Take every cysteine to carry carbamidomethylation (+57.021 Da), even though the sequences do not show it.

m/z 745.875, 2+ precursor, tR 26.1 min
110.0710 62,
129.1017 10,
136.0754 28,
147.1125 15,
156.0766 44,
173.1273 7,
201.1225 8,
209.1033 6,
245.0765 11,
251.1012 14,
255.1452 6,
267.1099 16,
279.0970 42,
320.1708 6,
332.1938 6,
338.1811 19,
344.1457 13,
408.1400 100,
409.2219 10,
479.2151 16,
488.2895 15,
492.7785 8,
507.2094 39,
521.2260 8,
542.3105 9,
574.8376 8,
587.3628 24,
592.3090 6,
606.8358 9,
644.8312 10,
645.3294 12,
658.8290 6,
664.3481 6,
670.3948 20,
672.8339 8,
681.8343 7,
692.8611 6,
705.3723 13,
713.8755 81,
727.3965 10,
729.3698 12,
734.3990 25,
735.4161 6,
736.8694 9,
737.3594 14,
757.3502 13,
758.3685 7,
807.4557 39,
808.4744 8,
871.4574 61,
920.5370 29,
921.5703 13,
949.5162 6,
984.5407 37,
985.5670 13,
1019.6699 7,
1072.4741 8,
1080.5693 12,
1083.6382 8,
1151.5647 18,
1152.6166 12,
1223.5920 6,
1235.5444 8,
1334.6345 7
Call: YDEVLHM[Oxidation]VRNAK (confidence 0.99)
Mods: oxidation on M7
Theoretical neutral mass: 1489.7347 Da
Share of listed intensity explained: 67%
From protein: Coatomer subunit alpha (COPA, P53621)
Protein positions: 608-619
Observed mass: 1489.735 Da
Order not fixed by the main ion series: N10-A11
Interpreted peaks: 110.0710 is imm(H), 129.1017 is y1-H2O, 136.0754 is imm(Y), 147.1125 is y1, 201.1225 is y2-NH3, 245.0765 is internal-DE, 251.1012 is a2, 279.0970 is b2, 332.1938 is y3, 344.1457 is internal-DEV, 408.1400 is b3, 479.2151 is a4, 488.2895 is y4, 492.7785 is y8++, 507.2094 is b4, 542.3105 is y9++, 587.3628 is y5, 606.8358 is y10++, 664.3481 is y11++, 672.8339 is b11++, 713.8755 is precursor-CH4SO++, 734.3990 is y6, 736.8694 is precursor-H2O++, 737.3594 is precursor-NH3++, 757.3502 is b6, 807.4557 is y7-CH4SO, 871.4574 is y7, 920.5370 is y8-CH4SO, 984.5407 is y8

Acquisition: Sample origin: Homo sapiens. The proteins underwent trypsin digestion. For these spectra the fragmentation method was HCD.